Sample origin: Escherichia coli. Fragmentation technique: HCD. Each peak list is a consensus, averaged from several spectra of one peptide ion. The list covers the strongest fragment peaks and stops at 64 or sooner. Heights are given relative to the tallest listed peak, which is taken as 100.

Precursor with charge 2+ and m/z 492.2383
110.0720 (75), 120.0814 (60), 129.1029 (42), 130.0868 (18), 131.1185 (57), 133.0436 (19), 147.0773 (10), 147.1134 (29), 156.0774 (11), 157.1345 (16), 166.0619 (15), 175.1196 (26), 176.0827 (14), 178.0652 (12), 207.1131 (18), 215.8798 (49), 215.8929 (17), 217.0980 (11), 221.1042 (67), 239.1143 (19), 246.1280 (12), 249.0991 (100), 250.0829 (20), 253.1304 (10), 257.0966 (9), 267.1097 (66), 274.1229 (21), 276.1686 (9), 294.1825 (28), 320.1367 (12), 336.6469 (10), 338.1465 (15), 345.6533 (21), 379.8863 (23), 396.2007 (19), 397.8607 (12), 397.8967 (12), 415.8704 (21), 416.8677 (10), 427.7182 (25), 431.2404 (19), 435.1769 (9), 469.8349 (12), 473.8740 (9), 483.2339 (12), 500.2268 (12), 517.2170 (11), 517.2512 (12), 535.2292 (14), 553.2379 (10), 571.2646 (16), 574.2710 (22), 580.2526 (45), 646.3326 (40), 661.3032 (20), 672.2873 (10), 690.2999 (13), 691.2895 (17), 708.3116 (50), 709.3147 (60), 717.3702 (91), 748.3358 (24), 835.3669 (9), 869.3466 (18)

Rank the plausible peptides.
EHAGSAHFK (near certain, 99%)

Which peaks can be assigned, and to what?
b2-H2O	249.0991
y7	717.3702
immonium H	110.0720
b2	267.1097
immonium F	120.0814
y1-H2O	129.1029
y6	646.3326
y1	147.1134
y2	294.1825
y8²⁺	427.7182
b7²⁺	345.6533
y3	431.2404
a2	239.1143
y1-NH3	130.0868
b3	338.1465
b6-H2O	535.2292
b7	690.2999
b3-H2O	320.1367
precursor-H2O²⁺	483.2339
b7-H2O	672.2873
b6	553.2379
b7-H2O²⁺	336.6469
y2-H2O	276.1686

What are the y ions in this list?
y1, y2, y3, y6, y7 and y8.

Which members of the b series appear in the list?
b2, b3, b6 and b7.